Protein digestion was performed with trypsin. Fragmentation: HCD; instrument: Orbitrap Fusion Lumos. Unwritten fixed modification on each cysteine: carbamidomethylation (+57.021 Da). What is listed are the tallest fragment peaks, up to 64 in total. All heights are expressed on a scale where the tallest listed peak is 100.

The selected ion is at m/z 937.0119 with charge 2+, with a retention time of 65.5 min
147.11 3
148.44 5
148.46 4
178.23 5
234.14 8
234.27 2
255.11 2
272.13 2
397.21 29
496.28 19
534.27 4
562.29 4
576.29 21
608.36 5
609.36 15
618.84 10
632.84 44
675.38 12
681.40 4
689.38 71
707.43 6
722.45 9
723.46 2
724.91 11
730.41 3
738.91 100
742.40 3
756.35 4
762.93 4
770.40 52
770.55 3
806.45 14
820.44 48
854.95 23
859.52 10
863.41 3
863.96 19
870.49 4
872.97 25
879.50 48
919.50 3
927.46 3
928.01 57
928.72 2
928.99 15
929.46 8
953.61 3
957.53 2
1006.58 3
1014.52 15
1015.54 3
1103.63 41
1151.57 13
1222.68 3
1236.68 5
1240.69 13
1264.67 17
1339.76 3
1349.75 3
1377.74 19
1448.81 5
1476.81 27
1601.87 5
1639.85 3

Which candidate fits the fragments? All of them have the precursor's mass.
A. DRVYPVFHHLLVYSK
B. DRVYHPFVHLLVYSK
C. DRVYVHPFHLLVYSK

The answer is C, DRVYVHPFHLLVYSK. Matches (b and y ions) = 24 for A, 24 for B and 27 for C.

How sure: 99%
Fragment annotation: 147.11 [y1], 234.14 [y2], 255.11 [b2-NH3], 272.13 [b2], 397.21 [y3], 496.28 [y4], 534.27 [b4], 576.29 [b9(2+)], 608.36 [internal PFHLL], 609.36 [y5], 632.84 [b10(2+)], 689.38 [b11(2+)], 707.43 [internal PFHLLV], 722.45 [y6], 730.41 [b12-NH3(2+)], 738.91 [b12(2+)], 742.40 [a6], 770.40 [b6], 820.44 [b13(2+)], 854.95 [b14-H2O(2+)], 859.52 [y7], 863.96 [b14(2+)], 870.49 [y14-H2O(2+)], 879.50 [y14(2+)], 928.01 [precursor-H2O(2+)], 1006.58 [y8], 1014.52 [b8], 1103.63 [y9], 1151.57 [b9], 1222.68 [y10-H2O], 1240.69 [y10], 1264.67 [b10], 1339.76 [y11], 1349.75 [a11], 1377.74 [b11], 1448.81 [a12], 1476.81 [b12], 1601.87 [y13]